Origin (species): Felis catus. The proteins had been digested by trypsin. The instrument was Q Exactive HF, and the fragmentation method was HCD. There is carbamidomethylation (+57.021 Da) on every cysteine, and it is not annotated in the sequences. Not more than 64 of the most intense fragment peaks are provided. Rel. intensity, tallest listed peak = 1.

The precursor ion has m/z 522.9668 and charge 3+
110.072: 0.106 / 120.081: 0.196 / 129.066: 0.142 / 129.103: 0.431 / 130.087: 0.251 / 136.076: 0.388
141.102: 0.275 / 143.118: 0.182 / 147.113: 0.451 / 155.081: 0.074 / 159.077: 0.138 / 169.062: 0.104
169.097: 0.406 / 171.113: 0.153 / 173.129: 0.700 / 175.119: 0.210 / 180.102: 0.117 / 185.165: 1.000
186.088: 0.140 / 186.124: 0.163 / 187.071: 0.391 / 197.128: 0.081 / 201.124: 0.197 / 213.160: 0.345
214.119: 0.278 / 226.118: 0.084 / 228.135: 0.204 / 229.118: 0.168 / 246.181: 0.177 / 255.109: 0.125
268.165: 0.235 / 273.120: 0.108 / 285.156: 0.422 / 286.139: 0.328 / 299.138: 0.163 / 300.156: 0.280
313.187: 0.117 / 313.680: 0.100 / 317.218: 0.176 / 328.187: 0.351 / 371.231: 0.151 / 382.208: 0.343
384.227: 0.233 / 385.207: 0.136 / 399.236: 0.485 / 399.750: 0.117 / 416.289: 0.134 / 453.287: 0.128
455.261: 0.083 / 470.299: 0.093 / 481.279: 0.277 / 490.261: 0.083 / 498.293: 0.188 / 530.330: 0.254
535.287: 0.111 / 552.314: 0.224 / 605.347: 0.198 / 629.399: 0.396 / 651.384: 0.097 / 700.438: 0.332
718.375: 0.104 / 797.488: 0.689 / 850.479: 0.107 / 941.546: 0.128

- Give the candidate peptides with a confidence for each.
  VLDAVQGSPAVNVAVK (99%)

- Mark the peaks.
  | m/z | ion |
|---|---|
| 129.103 | y1-H2O |
| 130.087 | y1-NH3 |
| 147.113 | y1 |
| 185.165 | a2 |
| 213.160 | b2 |
| 246.181 | y2 |
| 255.109 | int. QGS-H2O |
| 268.165 | int. PAV |
| 273.120 | int. QGS |
| 285.156 | int. VQG |
| 286.139 | int. DAV |
| 300.156 | int. LDA |
| 313.187 | int. VNV |
| 317.218 | y3 |
| 328.187 | b3 |
| 382.208 | int. PAVN |
| 384.227 | int. AVNV |
| 416.289 | y4 |
| 470.299 | a5 |
| 481.279 | int. PAVNV |
| 498.293 | b5 |
| 530.330 | y5 |
| 552.314 | int. PAVNVA |
| 629.399 | y6 |
| 700.438 | y7 |
| 797.488 | y8 |
| 941.546 | y10 |

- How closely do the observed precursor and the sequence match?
  With a calculated m/z of 522.9665, the error comes to +0.6 ppm.

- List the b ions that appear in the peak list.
  b2, b3 and b5.